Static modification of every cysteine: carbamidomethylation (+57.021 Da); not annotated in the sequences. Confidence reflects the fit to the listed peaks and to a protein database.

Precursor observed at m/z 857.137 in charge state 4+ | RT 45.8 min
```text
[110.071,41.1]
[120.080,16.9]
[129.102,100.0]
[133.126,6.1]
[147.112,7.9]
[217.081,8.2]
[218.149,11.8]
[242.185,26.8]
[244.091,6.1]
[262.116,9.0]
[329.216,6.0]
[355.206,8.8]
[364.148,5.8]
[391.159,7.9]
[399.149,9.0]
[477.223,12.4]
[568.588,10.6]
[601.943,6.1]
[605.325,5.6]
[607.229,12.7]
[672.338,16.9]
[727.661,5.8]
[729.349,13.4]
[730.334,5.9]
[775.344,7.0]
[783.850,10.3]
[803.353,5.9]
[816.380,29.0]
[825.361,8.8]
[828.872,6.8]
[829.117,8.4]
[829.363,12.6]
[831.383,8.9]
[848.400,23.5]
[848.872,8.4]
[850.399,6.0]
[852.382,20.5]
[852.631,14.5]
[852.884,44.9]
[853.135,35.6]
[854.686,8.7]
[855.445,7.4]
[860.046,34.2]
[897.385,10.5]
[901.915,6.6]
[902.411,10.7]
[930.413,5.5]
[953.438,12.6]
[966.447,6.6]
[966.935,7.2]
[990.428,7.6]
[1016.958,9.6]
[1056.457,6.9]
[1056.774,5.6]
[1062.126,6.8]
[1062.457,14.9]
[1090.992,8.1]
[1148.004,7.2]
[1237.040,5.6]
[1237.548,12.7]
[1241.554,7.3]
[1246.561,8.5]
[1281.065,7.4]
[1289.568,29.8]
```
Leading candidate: LKSEFNEPGEDFTEVHQNWNAHSSASEHAK, probability 99%
Monoisotopic mass: 3424.5345 Da
Backbone bonds with an ion: 16 of 29
Taxon: Homo sapiens
Neutral mass: 3424.519 Da
Residues the ladder does not order: L1-K2, E4-F5, N6-E7, P8-E10, T13-E14, Q17-A21, S24-E27
Assignments:
- 129.102: y1-H2O
- 852.884: p-NH3^4
- 110.071: immonium H
- 853.135: p-NH3^4 13C
- 860.046: y23^3
- 1289.568: y23^2
- 816.380: y8
- 242.185: b2
- 852.382: y15^2
- 120.080: immonium F
- 1062.457: y28^3 13C
- 852.631: p-H2O^4
- 729.349: y7
- 1237.548: b21^2 13C
- 953.438: y9
- 477.223: y9^2
- 218.149: y2
- 902.411: y16^2 13C
- 568.588: y15^3
- 783.850: y14^2
- 1016.958: y18^2
- 262.116: FN internal
- 399.149: PGED internal
- 831.383: b7-NH3
- 355.206: y3
- 1246.561: b11
- 217.081: SE internal
- 147.112: y1
- 391.159: EFN internal
- 1148.004: y20^2
- 775.344: y14-NH3^2
- 1062.126: y28^3
- 901.915: y16^2
- 244.091: NE internal
- 329.216: b3
- 803.353: b14-H2O^2
- 364.148: SEF internal
- 605.325: b5
- 1237.040: b21^2
- 930.413: b16^2

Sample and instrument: The biological material was derived from Homo sapiens. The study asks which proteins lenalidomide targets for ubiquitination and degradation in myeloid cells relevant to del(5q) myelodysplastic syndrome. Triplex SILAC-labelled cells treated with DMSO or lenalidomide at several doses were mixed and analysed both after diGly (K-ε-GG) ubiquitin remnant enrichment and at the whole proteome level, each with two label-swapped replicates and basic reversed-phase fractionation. Experimental condition: extract: whole proteome; method: triplex SILAC (light/medium/heavy), basic reversed-phase fractionation, Q Exactive; silac mix: light lenalidomide 1 uM, medium lenalidomide 10 uM, heavy DMSO; fraction: 22. enzyme=trypsin. Spectra were acquired by HCD fragmentation.